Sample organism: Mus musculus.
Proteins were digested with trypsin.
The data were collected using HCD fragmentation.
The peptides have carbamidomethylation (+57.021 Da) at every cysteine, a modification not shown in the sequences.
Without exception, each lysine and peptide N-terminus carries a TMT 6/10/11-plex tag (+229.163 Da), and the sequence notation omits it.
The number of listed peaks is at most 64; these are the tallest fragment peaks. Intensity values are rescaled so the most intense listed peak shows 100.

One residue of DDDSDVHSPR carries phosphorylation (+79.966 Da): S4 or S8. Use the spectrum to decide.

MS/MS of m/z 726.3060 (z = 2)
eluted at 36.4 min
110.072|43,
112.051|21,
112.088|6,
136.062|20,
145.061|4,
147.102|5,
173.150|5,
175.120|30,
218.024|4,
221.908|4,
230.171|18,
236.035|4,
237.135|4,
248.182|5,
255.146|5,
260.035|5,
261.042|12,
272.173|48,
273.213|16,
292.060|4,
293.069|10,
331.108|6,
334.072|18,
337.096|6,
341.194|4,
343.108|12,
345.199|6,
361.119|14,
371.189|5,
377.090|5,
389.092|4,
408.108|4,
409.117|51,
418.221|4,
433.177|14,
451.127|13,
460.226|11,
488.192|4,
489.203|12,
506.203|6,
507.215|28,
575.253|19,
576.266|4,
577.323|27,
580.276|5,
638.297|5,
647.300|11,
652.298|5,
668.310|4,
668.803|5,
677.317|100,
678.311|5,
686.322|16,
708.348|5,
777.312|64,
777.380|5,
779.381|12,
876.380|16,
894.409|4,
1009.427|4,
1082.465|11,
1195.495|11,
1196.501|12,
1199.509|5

The ion evidence from b5 at 777.312 and b6 at 876.380 matches a modified S8 and not a modification on S4. The residue carrying it is S8: DDDSDVHS(ph)PR.

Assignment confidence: near certain, 99%
Ion assignments: parent-H3PO4^2+ at 677.317, b5 at 777.312, y2 at 272.173, imm. H at 110.072, y1 at 175.120, y5-H3PO4 at 577.323, b3 at 575.253, intact tag at 230.171, b6 at 876.380, y7-H3PO4 at 779.381, b2 at 460.226, b8-H3PO4 at 1082.465, b1 at 345.199, imm. R-NH3 at 112.088, y2-NH3 at 255.146, y9-H3PO4 at 1009.427, y8-H3PO4 at 894.409, y3-H3PO4 at 341.194, internal VH at 237.135